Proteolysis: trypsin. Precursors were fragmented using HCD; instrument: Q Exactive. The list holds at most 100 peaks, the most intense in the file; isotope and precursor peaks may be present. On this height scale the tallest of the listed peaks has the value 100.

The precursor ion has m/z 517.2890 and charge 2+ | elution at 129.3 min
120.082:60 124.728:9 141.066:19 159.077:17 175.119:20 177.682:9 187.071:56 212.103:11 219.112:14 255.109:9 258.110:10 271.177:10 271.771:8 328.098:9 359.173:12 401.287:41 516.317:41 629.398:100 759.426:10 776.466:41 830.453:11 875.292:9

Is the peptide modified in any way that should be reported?
No, none to report.

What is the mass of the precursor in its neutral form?
A neutral mass of 1032.563 Da follows from (m/z − 1.00728) × 2.

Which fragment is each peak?
m/z 175.119: y1 +R
m/z 401.287: y3 +LI
m/z 629.398: y5 +LD
m/z 776.466: y6 +F
m/z 187.071: b2 +AD
m/z 258.110: b3 +A
m/z 271.177: y2-NH3
m/z 159.077: a2
m/z 219.112: internal AF
m/z 120.082: Imm-F

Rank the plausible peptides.
1. ADAFLDLIR	secure, 99%

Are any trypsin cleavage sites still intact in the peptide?
Missed cleavages: none.

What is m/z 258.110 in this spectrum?
The ion observed at m/z 258.110 is b3. It represents the first 3 residues (ADA), charge 1+.

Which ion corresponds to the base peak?
m/z 629.398, ion y5, the last 5 residues (LDLIR), charge 1+.

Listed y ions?
y1, y3, y5 and y6.